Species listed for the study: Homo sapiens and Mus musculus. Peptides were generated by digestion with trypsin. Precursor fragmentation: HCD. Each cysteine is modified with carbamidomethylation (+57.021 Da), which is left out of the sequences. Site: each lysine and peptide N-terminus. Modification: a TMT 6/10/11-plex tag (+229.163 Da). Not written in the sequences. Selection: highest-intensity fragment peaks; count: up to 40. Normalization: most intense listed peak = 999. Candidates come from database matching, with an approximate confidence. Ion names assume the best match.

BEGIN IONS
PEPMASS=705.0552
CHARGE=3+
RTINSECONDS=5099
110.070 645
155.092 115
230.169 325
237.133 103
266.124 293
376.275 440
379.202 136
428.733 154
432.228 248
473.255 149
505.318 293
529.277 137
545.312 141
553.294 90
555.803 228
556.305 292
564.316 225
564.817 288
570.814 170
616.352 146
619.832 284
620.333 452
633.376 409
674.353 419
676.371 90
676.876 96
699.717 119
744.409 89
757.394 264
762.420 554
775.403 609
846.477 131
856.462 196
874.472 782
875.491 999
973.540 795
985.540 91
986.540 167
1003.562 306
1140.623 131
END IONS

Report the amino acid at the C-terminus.
That is lysine (K).

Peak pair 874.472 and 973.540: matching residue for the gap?
A residue mass of 99.068, that of valine (V), matches the observed gap of 99.068.

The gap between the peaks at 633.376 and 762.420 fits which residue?
Gap: 129.044 | Match: glutamate (E) | Residue mass: 129.043

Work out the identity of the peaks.
y1 = 376.28 | y2 = 505.32 | y3 = 633.38 | y4 = 762.42 | y6 = 1003.56 | y7 = 1140.62 | y7 2+ = 570.81 | b2 = 432.23 | b3 = 545.31 | b4 = 674.35 | b5 = 775.40 | b6 = 874.47 | b7 = 973.54 | b8 2+ = 555.80 | b9 2+ = 619.83 | b10 2+ = 676.37 | y3-NH3 = 616.35 | y4-H2O = 744.41 | y6-NH3 = 986.54 | b5-H2O = 757.39 | b6-H2O = 856.46 | a6 = 846.48 | internal VH = 237.13 | internal HQ = 266.12 | immonium H = 110.07 | cleaved tag = 230.17 | b8 2+ isotope = 556.31 | b10 2+ isotope = 676.88

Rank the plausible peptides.
  SDLETVVHQLEQEK | very strong

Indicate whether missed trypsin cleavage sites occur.
It has none.

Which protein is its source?
Centrosomal protein of 135 kDa (CEP135, Q66GS9, Homo sapiens), residues 390 to 403 (other genes whose proteins hold it: 1).